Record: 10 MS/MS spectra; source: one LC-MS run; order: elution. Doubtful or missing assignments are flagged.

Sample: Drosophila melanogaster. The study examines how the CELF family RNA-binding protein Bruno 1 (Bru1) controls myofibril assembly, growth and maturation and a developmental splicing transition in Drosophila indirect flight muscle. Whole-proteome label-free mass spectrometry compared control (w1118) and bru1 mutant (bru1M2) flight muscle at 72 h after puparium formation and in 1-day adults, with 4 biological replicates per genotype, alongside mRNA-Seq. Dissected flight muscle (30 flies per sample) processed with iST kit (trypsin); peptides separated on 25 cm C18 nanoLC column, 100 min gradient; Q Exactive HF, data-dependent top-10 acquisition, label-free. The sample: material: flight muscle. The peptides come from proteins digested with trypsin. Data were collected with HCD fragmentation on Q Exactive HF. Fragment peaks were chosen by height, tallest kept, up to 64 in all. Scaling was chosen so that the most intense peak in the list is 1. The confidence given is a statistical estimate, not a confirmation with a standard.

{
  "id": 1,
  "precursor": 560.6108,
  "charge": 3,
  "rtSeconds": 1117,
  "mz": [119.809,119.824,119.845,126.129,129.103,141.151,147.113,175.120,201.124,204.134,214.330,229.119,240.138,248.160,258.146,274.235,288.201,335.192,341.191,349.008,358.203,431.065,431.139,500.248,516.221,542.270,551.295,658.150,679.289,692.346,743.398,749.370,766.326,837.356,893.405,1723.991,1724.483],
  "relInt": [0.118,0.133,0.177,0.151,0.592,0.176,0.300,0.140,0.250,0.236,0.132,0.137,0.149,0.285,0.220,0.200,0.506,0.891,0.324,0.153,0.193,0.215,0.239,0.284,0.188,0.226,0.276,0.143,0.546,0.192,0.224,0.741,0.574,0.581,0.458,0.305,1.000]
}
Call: KKEEEVVASGSGDDTK picked at isotope +1, probability 0.99
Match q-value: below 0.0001
Explained peaks: {"y1 +K": 147.113, "y2 +T": 248.160, "y7": 679.289, "y8 +S": 766.326, "y9 +A": 837.356, "b2++ +KK": 129.103, "b4++ +EE": 258.146, "b6 +EV": 743.398}

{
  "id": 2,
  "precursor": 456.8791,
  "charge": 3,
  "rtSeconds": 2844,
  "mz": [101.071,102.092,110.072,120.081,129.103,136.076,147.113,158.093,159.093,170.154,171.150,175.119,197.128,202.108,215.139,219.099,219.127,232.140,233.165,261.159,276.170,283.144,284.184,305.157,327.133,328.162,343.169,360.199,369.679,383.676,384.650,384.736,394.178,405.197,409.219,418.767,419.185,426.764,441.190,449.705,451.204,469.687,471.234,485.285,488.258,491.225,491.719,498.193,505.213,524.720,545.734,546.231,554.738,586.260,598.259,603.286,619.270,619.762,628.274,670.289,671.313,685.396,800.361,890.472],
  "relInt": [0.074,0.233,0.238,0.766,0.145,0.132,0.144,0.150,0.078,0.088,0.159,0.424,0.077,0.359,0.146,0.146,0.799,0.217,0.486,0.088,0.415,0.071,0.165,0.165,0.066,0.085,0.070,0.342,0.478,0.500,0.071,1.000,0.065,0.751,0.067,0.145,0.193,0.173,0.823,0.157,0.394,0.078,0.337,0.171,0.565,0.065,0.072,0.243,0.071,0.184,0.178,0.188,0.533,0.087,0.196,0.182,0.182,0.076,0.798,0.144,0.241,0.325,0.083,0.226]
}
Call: IFLGPAEDQQGR + a calcium ion in place of two protons (+37.947 Da) (site open), probability 0.90
Explained peaks: {"y1 +R": 175.119, "y2 +G": 232.140, "y3 +Q": 360.199, "y4 +Q": 488.258, "y5 +D": 603.286, "y8++ +PAE(+37.95)": 469.687, "y9++ +G": 498.193, "y10++ +L": 554.738, "y11++ +F": 628.274, "y11+++": 419.185, "b2 +IF": 261.159, "y1-NH3": 158.093, "y3-NH3": 343.169, "y4-NH3": 471.234, "y5-NH3": 586.260, "y10-H2O++": 545.734, "y11-H2O++": 619.270, "y11-NH3++": 619.762, "a2": 233.165, "precursor-NH3+++": 451.204, "imm Q": 101.071, "imm F": 120.081, "y10-H2O++ 13C": 546.231}

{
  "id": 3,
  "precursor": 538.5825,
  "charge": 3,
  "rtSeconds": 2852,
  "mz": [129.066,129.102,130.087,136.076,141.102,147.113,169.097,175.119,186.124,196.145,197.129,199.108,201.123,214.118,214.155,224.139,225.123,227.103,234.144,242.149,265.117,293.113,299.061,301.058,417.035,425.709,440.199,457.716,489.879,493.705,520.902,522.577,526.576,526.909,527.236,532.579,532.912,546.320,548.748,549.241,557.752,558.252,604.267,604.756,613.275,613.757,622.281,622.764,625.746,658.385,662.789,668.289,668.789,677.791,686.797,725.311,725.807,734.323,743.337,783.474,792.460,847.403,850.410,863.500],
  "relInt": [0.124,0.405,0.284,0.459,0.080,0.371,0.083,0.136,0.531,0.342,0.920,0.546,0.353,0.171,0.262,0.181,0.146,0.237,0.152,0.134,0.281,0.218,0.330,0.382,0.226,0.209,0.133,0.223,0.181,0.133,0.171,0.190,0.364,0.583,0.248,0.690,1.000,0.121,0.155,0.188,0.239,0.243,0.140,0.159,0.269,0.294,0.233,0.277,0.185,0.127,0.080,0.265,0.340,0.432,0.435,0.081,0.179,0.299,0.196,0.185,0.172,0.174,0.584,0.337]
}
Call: QLEEAESQVSQLSK plus a calcium ion in place of two protons (+37.947 Da), site not determined, probability 0.40
Explained peaks: {"y1 +K": 147.113, "y2 +S": 234.144, "y10++": 557.752, "y11++ +E": 622.281, "y12++ +E": 686.797, "y13++ +L": 743.337, "b2 +QL": 242.149, "y1-H2O": 129.102, "y1-NH3": 130.087, "y10-H2O++": 548.748, "y10-NH3++": 549.241, "y11-H2O++": 613.275, "y11-NH3++": 613.757, "y12-H2O++": 677.791, "b2-H2O": 224.139, "b2-NH3": 225.123, "a2": 214.155, "precursor-H2O+++": 532.579, "precursor-H2O+++ 13C": 532.912, "y10++ 13C": 558.252}

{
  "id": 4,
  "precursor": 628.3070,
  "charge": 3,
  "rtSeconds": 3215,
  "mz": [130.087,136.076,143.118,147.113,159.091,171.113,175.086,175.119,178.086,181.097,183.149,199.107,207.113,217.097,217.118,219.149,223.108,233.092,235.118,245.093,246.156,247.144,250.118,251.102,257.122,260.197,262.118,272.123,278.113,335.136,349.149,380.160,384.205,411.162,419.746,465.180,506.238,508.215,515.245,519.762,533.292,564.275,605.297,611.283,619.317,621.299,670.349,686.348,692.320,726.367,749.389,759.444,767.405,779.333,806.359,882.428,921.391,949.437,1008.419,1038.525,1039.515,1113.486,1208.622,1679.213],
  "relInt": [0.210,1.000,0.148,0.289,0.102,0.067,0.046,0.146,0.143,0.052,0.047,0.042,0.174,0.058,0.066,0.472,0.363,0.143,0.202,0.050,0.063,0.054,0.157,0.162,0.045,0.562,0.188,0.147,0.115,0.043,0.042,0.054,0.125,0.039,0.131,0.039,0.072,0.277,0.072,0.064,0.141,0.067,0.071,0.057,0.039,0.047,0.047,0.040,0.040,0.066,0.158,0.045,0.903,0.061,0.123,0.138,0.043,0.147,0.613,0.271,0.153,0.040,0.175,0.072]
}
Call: YSFNYGIK(+27.99)DPHTGDIK, probability 0.90
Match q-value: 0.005
Explained peaks: {"y1 +K": 147.113, "y2 +I": 260.197, "y5 +TGD": 533.292, "y6 +H": 670.349, "y7 +P": 767.405, "y7++": 384.205, "y8 +D": 882.428, "y9 +K(+27.99)": 1038.525, "y9++": 519.762, "y11 +GI": 1208.622, "y12++ +Y": 686.348, "b2 +YS": 251.102, "y1-NH3": 130.087, "y7-H2O": 749.389, "b2-H2O": 233.092, "b3-H2O": 380.160, "a2": 223.108, "int(GI-CO)": 143.118, "int(GI)": 171.113, "int(PH)": 235.118, "int(NY-CO)": 250.118, "int(FN)": 262.118, "int(K(+27.99)D)": 272.123, "int(NY)": 278.113, "int(NYG)": 335.136, "int(SFN)": 349.149, "int(HTGD)": 411.162, "int(K(+27.99)DPH)": 506.238, "int(PHTGD)": 508.215, "int(PHTGDI)": 621.299, "imm Y": 136.076}

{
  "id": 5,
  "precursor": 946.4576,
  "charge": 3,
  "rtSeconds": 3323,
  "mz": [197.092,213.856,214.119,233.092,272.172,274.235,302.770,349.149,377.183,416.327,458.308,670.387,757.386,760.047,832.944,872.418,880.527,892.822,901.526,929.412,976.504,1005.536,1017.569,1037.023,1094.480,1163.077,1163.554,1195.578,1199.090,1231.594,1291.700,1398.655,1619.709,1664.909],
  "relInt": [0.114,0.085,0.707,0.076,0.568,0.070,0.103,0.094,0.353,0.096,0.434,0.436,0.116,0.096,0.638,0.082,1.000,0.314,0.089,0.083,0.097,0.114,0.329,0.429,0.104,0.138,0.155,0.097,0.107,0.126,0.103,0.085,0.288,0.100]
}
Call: VNYASNDGGFM(+15.99)PQGDHIHPIPDAIVR picked at isotope +1, probability 0.90
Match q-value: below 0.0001
Explained peaks: {"y4": 458.308, "y6 +PD": 670.387, "y8 +PI": 880.527, "y15": 1664.909, "y15++": 832.944, "y19++": 1037.023, "b2 +VN": 214.119, "b3 +Y": 377.183, "b2-NH3": 197.092, "int(NYA)": 349.149}

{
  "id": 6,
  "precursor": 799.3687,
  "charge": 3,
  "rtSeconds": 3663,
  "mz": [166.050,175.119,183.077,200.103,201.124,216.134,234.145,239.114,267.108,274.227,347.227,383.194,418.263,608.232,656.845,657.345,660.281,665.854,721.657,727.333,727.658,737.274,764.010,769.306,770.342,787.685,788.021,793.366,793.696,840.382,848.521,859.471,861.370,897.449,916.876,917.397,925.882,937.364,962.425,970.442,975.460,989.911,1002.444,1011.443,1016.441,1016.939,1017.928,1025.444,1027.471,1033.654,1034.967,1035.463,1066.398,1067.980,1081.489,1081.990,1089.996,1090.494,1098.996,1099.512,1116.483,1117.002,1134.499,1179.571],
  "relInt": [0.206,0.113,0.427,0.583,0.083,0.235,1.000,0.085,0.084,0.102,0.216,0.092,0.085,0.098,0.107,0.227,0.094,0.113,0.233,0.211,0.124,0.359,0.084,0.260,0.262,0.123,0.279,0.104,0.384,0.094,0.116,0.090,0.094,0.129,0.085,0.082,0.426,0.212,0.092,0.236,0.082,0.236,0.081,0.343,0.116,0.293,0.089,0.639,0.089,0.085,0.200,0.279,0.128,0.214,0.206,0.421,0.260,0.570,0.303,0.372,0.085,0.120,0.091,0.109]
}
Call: AQQELEEAEERADLAEQAISK with a calcium ion in place of two protons (+37.947 Da); the site is not settled, probability 0.90
Explained peaks: {"y2 +SK": 234.145, "y3 +I": 347.227, "y4 +A": 418.263, "y12++": 665.854, "y17++": 970.442, "y18++ +E": 1034.967, "y19++ +Q": 1098.996, "b2 +AQ": 200.103, "b6": 737.274, "b8 +EA": 937.364, "b9 +E": 1066.398, "b13++": 769.306, "b15++ +LA": 861.370, "b16++ +E": 925.882, "b17++ +Q": 989.911, "b18++ +A": 1025.444, "b19++ +I": 1081.990, "y2-H2O": 216.134, "y4-NH3++": 201.124, "y6-H2O": 657.345, "y12-H2O++": 656.845, "y19-H2O++": 1089.996, "y19-NH3++": 1090.494, "b2-NH3": 183.077, "b16-H2O++": 916.876, "b18-H2O++": 1016.441, "b18-NH3++": 1016.939, "b20-H2O++": 1116.483, "b20-NH3++": 1117.002, "precursor-H2O+++": 793.366, "precursor-NH3+++": 793.696, "y18++ 13C": 1035.463}

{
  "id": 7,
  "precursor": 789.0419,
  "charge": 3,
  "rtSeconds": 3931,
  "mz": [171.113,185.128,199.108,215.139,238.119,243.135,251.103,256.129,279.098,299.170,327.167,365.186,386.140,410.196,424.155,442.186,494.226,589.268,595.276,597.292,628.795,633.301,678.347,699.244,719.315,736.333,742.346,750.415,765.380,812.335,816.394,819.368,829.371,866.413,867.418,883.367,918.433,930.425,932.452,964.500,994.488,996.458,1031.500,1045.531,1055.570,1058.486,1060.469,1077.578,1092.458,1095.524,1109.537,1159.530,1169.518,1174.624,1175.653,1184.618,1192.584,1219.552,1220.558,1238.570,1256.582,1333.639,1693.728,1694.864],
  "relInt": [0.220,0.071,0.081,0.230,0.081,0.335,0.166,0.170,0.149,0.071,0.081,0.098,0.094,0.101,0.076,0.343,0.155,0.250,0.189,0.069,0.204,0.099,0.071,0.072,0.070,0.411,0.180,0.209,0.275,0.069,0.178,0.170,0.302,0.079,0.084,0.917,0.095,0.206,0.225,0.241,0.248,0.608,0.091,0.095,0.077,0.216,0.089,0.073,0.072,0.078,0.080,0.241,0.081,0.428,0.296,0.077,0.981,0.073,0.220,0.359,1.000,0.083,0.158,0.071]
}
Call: LAMQEFM(+31.99)ILPTGATSFTEAM(+15.99)K, probability 0.60; LAM(+31.99)QEFMILPTGATSFTEAM(+15.99)K, probability 0.30
Explained peaks, assuming the first: {"y3 +AM(+15.99)K": 365.186, "y4 +E": 494.226, "y5 +T": 595.276, "y6 +F": 742.346, "y7 +S": 829.371, "y8 +T": 930.425, "y10 +GA": 1058.486, "y11 +T": 1159.530, "y12 +P": 1256.582, "y12++": 628.795, "b2 +LA": 185.128, "b7": 883.367, "b8 +I": 996.458, "b9 +L": 1109.537, "y6-CH4SO": 678.347, "y7-CH4SO": 765.380, "y10-CH4SO": 994.488, "y12-CH4SO": 1192.584, "y12-H2O": 1238.570, "int(PTG-H2O)": 238.119, "int(PTG)": 256.129, "int(PTGA)": 327.167}

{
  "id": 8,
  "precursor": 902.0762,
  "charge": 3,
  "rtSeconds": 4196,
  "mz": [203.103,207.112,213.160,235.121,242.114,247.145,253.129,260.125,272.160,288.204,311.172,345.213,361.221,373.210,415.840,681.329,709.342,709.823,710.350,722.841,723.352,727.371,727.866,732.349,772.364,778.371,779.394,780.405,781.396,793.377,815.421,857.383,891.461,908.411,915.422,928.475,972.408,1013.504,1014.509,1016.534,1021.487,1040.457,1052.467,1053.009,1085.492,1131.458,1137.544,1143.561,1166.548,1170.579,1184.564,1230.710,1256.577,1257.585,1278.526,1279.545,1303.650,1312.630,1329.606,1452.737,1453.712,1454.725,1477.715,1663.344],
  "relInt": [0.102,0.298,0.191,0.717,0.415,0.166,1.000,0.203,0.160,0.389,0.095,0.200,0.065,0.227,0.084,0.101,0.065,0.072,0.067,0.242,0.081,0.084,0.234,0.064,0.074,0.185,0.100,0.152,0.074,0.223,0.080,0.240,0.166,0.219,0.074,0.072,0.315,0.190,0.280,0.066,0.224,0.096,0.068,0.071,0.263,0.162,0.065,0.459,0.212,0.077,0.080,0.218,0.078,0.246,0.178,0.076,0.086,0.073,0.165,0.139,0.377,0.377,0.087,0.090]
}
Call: IVAPSGTDDDC(+57.02)FIQVIDGEM(+15.99)YSVR picked at isotope +1, probability 0.65; IVAPSGTDDDC(+57.02)FIQ(+0.98)VIDGEM(+15.99)YSVR, probability 0.25
Explained peaks, assuming the first: {"y3 +SVR": 361.221, "y7": 857.383, "y8 +D": 972.408, "y9 +I": 1085.492, "y10 +V": 1184.564, "y11 +Q": 1312.630, "b2 +IV": 213.160, "b11": 1131.458, "b12 +F": 1278.526, "y8-CH4SO": 908.411, "y10-H2O": 1166.548, "y13-NH3++": 778.371, "y15-H2O++": 915.422}

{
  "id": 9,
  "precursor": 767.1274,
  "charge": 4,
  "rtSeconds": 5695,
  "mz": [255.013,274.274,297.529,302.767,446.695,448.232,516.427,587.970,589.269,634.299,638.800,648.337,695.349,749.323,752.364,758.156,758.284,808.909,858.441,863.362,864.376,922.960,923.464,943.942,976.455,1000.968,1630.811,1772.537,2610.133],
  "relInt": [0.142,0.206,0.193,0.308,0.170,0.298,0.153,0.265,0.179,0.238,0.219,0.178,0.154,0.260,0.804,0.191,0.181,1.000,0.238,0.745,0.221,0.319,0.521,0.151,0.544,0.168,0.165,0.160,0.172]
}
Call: SIEHHSSNVGEVLNLVEMLLNDADSWR picked at isotope +1, probability 0.99
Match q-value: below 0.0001
Explained peaks: {"y3 +SWR": 448.232, "y5 +AD": 634.299, "y6 +D": 749.323, "y7 +N": 863.362, "y8 +L": 976.455, "b8++": 446.695, "b11++ +VGE": 589.269, "b12++ +V": 638.800, "b13++ +L": 695.349, "b14++ +N": 752.364, "b15++ +L": 808.909, "b16++ +V": 858.441, "b17++ +E": 922.960, "b17++ 13C": 923.464}

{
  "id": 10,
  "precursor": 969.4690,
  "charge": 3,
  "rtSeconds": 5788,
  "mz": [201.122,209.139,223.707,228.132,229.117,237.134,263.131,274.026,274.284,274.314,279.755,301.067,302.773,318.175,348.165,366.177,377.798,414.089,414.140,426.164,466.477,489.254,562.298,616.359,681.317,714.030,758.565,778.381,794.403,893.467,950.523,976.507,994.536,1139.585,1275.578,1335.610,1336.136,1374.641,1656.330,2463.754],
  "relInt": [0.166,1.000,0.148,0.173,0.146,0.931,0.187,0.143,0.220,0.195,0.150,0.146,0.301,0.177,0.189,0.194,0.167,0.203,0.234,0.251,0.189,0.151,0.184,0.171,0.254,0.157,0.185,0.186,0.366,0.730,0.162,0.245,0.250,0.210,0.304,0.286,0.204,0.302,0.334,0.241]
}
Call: HVEVSELVTYFDLVDFDVTNMLNGK with a sodium ion in place of a proton (+21.982 Da) (unlocalised), probability 0.40
Explained peaks: {"y3 +NGK": 318.175, "y5 +ML": 562.298, "y11": 1275.578, "y12 +V": 1374.641, "y23++": 1335.610, "b2 +HV": 237.134, "b3 +E": 366.177, "b6 +VSE": 681.317, "b7 +L": 794.403, "b8 +V": 893.467, "b3-H2O": 348.165, "b9-H2O": 976.507, "b10-H2O": 1139.585, "a2": 209.139, "int(VT)": 201.122, "int(LN)": 228.132, "int(VE)": 229.117, "int(YFD)": 426.164}